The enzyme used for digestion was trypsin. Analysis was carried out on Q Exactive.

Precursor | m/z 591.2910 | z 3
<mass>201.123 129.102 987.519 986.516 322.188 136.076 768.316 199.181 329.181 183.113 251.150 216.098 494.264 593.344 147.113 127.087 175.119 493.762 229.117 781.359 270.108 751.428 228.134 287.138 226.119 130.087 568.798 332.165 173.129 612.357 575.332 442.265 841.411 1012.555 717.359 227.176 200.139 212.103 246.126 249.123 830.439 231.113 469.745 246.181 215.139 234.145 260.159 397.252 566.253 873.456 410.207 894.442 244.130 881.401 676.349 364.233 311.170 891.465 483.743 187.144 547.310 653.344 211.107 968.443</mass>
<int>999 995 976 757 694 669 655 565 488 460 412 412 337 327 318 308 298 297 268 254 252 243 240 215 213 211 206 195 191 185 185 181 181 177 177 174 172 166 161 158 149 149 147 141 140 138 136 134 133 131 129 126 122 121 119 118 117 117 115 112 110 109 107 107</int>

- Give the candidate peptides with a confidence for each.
  LHLGATPNSLSDEDFR
Certainty: confident, 99%

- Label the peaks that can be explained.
  y1 +R 175.119
y2 +F 322.188
y4 +ED 566.253
y6 +SD 768.316
y7 +L 881.401
y8 +S 968.443
b2 +LH 251.150
b3 +L 364.233
b6 +GAT 593.344
b9 +PNS 891.465
b6-H2O 575.332
b9-H2O 873.456
b10-NH3 987.519
b10-NH3++ 494.264

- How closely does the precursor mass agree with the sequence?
  That is an error of -1.4 ppm, since the calculated m/z is 591.2918.